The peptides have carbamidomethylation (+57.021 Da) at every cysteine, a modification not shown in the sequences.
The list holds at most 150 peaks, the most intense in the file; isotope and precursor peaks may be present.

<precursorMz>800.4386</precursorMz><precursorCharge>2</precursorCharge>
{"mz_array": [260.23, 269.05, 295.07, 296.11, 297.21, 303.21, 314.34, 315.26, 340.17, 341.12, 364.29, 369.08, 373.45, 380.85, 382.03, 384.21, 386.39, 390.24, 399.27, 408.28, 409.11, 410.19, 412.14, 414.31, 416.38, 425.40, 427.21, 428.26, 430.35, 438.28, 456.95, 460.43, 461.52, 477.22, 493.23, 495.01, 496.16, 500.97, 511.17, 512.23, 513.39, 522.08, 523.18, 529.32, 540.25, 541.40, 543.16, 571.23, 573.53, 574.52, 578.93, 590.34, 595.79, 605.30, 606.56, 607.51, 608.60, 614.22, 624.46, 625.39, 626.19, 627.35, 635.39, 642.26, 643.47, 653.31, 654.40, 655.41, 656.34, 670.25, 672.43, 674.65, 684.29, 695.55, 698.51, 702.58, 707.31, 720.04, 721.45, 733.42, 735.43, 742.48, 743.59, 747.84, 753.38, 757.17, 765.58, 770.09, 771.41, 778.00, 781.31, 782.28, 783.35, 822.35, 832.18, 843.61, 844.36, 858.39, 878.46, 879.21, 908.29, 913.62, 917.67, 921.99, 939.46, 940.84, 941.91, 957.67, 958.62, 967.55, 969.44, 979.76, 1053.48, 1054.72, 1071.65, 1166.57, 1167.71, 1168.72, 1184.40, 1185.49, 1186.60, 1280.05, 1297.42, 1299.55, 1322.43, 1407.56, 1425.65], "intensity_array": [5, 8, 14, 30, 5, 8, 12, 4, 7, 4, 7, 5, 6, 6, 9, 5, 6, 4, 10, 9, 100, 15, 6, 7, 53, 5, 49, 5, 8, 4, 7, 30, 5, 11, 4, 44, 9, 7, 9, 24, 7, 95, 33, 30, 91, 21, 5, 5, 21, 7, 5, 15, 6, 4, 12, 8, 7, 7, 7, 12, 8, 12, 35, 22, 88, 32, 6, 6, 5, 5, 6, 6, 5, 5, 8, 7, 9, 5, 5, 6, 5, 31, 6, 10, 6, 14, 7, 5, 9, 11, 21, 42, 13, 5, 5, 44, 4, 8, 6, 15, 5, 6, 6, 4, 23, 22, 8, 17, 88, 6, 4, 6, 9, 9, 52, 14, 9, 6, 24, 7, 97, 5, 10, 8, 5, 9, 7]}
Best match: VSGGIDLDTVNIIQR
Match confidence: firm, 99%
Explained intensity: 33% | Bonds covered: 8 of 14 | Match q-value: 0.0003
Assignments:
| m/z | ion |
|---|---|
| 303.21 | y2 |
| 386.39 | a5 |
| 399.27 | y3-NH3 |
| 414.31 | b5 |
| 416.38 | y3 |
| 511.17 | b6-H2O |
| 529.32 | b6 or y4 |
| 624.46 | b7-H2O |
| 625.39 | y5-H2O |
| 642.26 | b7 |
| 643.47 | y5 |
| 742.48 | y6 |
| 743.59 | y6 isotope |
| 843.61 | y7 |
| 858.39 | b9 |
| 939.46 | b10-H2O |
| 957.67 | b10 |
| 958.62 | y8 |
| 1053.48 | b11-H2O |
| 1071.65 | y9 |
| 1166.57 | b12-H2O |
| 1167.71 | b12-H2O isotope |
| 1186.60 | y10 |

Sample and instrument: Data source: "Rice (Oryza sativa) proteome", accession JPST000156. The material is from Oryza sativa. Sample conditions: material: undifferentiated cultured cells; extract: tryptic digest. Peptides were produced with trypsin as the protease. Data acquired on LTQ Orbitrap. Low-resolution MS/MS; allow 0.5 m/z on fragment masses.